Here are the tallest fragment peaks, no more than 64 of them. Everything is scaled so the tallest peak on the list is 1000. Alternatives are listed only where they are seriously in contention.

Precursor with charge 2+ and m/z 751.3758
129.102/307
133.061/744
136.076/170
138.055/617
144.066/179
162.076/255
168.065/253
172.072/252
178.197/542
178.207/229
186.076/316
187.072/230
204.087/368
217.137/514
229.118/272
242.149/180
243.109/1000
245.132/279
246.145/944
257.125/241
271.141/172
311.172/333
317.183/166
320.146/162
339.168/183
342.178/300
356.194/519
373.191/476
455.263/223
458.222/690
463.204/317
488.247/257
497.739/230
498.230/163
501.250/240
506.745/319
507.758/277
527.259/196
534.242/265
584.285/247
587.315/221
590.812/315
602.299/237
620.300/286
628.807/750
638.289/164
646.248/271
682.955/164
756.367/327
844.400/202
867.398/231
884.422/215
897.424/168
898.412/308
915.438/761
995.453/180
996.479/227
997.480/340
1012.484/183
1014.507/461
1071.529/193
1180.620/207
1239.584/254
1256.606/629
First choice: MLQQTQNAVGNALN
Reliability: secure
Runners-up: n/a
Molecular formula: C61H104N20O22S
Theoretical neutral mass: 1500.7355 Da
Mass error: +1.0 ppm
Intensity explained: 47%
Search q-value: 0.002
Source protein: Uncharacterized protein (LOC112290713, A9S6V7)
Measured neutral mass: 1500.737 Da
What each peak is: 133.061 -> y1; 217.137 -> a2; 229.118 -> y2-NH3; 243.109 -> internal-GNA; 245.132 -> b2; 246.145 -> y2; 271.141 -> internal-VGN; 317.183 -> y3; 342.178 -> internal-NAVG; 356.194 -> internal-GNAL; 373.191 -> b3; 488.247 -> y5; 501.250 -> b4; 584.285 -> b5-H2O; 587.315 -> y6; 602.299 -> b5; 844.400 -> b7; 897.424 -> b8-H2O; 898.412 -> b8-NH3; 915.438 -> b8; 997.480 -> b9-NH3; 1014.507 -> b9; 1071.529 -> b10; 1239.584 -> b12-NH3; 1256.606 -> b12

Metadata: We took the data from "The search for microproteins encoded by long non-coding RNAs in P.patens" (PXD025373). Sample source (organism): Physcomitrium patens. Sample details: material: gametophore; extract: endogenous peptides. The peptides under study were measured in the absence of a protease digestion step. Mass spectrometer: Q Exactive HF. Fragmentation method: HCD.